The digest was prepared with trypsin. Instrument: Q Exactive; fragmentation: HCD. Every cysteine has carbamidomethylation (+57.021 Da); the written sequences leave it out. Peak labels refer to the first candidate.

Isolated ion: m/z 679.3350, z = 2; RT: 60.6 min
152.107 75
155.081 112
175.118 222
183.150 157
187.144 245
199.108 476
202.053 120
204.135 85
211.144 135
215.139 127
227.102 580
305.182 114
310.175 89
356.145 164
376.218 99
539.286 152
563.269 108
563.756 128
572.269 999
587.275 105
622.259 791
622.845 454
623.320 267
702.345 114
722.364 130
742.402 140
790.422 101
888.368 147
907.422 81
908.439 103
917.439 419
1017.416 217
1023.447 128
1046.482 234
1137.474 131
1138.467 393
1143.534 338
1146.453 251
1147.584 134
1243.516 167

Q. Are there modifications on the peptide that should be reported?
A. Nope.

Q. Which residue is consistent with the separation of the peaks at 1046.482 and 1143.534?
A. The gap comes to 97.052. The residue that fits is proline (P), residue mass 97.053.

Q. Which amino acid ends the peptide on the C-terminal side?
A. Lysine (K)

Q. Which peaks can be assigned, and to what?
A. 204.135 -> y2 +GK, 305.182 -> y3 +T, 376.218 -> y4 +A, 539.286 -> y5 +Y, 702.345 -> y6 +Y, 917.439 -> y8 +NT, 1046.482 -> y9 +E, 1143.534 -> y10 +P, 572.269 -> y10(2+), 215.139 -> b2 +LT, 563.269 -> y10-18(2+), 563.756 -> y10-17(2+), 187.144 -> a2

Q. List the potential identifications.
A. LTPENTYYATGK, near certain

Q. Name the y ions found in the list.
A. y2, y3, y4, y5, y6, y8, y9 and y10.

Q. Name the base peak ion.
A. m/z: 572.269 | Ion: y10(2+) | Description: the last 10 residues (PENTYYATGK), charge 2+